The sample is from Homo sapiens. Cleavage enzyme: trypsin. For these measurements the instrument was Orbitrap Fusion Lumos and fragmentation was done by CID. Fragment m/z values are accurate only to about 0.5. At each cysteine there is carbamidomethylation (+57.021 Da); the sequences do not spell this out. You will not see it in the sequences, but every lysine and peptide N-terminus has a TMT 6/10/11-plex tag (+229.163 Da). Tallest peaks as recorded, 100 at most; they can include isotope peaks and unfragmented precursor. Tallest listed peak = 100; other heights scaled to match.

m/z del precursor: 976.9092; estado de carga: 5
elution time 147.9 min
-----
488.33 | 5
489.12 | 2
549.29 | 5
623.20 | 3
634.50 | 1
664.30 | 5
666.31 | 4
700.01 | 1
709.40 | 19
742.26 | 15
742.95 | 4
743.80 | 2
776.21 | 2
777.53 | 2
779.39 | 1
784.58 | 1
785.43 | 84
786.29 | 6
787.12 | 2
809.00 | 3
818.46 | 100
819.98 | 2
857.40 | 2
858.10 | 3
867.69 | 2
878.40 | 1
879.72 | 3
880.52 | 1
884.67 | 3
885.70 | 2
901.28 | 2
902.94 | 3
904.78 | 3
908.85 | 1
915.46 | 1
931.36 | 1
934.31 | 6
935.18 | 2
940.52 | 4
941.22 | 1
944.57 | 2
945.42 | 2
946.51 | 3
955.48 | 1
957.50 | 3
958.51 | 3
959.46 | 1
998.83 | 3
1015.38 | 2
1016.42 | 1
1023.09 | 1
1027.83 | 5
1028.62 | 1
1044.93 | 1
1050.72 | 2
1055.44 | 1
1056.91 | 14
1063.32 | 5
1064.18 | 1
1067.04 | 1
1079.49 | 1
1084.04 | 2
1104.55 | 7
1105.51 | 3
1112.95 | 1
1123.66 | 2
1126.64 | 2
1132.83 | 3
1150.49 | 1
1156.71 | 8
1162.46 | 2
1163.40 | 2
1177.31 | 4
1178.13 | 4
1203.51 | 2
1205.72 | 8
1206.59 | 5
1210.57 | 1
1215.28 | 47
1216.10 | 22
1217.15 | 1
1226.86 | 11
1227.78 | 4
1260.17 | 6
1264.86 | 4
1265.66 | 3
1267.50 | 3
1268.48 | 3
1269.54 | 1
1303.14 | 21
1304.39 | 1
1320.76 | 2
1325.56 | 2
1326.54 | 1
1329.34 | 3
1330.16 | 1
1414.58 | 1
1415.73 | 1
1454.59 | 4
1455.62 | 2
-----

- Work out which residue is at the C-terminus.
  Arginine, i.e. R.

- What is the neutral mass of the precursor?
  The expression (m/z − 1.00728) × 5 evaluates to 4879.510 Da.

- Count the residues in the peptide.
  39 residues in total.

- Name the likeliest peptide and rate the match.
  KPRPVSLFSTPVVEEVEVPSSLDESPMAFYEPTLDCTLR - 0.99

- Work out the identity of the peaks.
  549.29 = y4, 664.30 = y5, 1104.55 = y9, 1267.50 = y10, 1215.28 = y21²⁺, 1123.66 = b6, 785.43 = b17³⁺, 1226.86 = b18²⁺, 818.46 = b18³⁺, 1056.91 = b25³⁺, 1156.71 = b28³⁺, 1205.72 = b29³⁺, 1303.14 = b31³⁺, 957.50 = y8-H2O, 1105.51 = y9 iso1, 1268.48 = y10 iso1

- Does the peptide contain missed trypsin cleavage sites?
  No missed sites.

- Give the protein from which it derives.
  General transcription factor 3C polypeptide 1 (GTF3C1, Q12789), residues 2054 to 2092.